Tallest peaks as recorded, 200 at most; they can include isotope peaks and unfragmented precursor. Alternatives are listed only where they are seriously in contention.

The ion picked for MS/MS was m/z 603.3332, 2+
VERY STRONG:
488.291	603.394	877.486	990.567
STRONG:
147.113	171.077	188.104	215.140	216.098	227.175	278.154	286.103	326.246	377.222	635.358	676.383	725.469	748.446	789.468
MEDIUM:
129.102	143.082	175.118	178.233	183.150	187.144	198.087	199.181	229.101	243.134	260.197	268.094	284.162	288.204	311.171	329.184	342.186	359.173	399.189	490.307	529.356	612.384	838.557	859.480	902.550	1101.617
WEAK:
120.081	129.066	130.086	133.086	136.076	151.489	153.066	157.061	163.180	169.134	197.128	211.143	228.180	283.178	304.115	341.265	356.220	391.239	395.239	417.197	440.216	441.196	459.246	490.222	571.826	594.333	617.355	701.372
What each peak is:
  147.11 y1+ +K
  260.20 y2+ +L
  391.24 y3+ +M
  488.29 y4+ +P
  635.36 y5+ +F
  748.45 y6+ +L
  877.49 y7+ +E
  990.57 y8+ +L
  216.10 b2+ +NT
  329.18 b3+ +L
  129.10 y1-H2O+
  130.09 y1-NH3+
  859.48 y7-H2O+
  198.09 b2-H2O+
  311.17 b3-H2O+
  440.22 b4-H2O+
  441.20 b4-NH3+
  188.10 a2+
  594.33 precursor-H2O++
  187.14 internal TL-CO
  197.13 internal TL-H2O
  215.14 internal TL
  229.10 internal PM
  243.13 internal LE
  342.19 internal PML
  356.22 internal LEL
  120.08 Imm-F
Rank 1: NTLELFPMLK
Match confidence: very strong
Runners-up: none
Mods: none
Molecular formula: C56H92N12O15S
Precursor mass error: -0.6 ppm
Neutral mass: 1204.652 Da
Residues whose order the peaks leave open: N1-T2

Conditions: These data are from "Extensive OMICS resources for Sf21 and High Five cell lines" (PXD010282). Species in the dataset: Spodoptera frugiperda and Trichoplusia ni. Peptides were generated by digestion with trypsin. Where isotope peaks gave a fragment's charge, it was converted to its singly charged m/z.